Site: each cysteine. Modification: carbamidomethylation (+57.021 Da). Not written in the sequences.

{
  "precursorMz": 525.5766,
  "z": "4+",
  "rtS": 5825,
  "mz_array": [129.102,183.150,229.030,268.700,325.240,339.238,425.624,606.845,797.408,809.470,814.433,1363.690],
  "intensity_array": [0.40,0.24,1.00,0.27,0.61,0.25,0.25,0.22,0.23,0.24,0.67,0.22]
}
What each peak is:
814.43	y7
606.85	y11^2
129.10	b2^2
339.24	b6^2
797.41	y7-NH3
Call: KKLPPLPLTLALGAFLNHR
ID confidence: tentative
Precursor neutral mass: 2098.277 Da

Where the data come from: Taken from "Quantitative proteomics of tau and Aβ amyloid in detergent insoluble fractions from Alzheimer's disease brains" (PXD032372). Source species: Homo sapiens. Experimental condition: material: frontal cortex; clinical group: Alzheimer's disease. enzyme=Lys-N. Instrument: Orbitrap Eclipse, HCD.